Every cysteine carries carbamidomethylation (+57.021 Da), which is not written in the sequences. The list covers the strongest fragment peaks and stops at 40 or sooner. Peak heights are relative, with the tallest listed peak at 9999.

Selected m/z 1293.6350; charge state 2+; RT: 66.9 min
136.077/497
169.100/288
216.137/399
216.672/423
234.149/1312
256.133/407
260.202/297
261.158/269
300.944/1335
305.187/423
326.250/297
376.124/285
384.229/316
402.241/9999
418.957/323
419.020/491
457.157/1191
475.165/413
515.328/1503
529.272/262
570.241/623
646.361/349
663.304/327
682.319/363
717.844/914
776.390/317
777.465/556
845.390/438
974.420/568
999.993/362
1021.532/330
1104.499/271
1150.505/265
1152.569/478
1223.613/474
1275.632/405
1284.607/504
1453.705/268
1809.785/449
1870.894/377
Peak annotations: 234.149 y(2), 305.187 y(3), 402.241 y(4), 515.328 y(5), 777.465 y(7), 1021.532 y(9), 1152.569 y(10), 1223.613 y(11), 1870.894 y(16), 999.993 y(17)^2, 475.165 b(4), 845.390 b(7), 974.420 b(8), 682.319 b(11)^2, 717.844 b(12)^2, 1809.785 b(15), 216.137 y(2)-H2O, 384.229 y(4)-H2O, 457.157 b(4)-H2O, 570.241 b(5)-H2O, 1104.499 b(9)-NH3, 1284.607 p-H2O^2, 169.100 internal PA, 256.133 internal PAS, 376.124 internal MED, 136.077 imm Y
Assignment: [+27.9949]-MNNSLKEEFELAMEDYVIPASK (uncertain, 50%) or MNNS[+27.9949]LKEEFELAMEDYVIPASK (outside chance, 35%)
Too few site-determining ions to place the modification firmly.
Source protein: CBS domain-containing protein (ykuL, A0A1D2M086)
Location: 1-22
Species: Brochothrix thermosphacta
Measured neutral mass: 2585.255 Da

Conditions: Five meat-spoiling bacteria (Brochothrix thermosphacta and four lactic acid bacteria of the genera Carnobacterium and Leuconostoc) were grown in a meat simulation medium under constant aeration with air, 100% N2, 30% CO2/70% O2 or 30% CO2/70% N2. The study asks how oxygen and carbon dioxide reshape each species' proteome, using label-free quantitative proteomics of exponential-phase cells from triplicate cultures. The sample: material: bacterial cells; medium: meat simulation medium; time: exponential growth phase. The proteins had been digested by trypsin. Note that the data were acquired on Q Exactive HF-X with HCD fragmentation.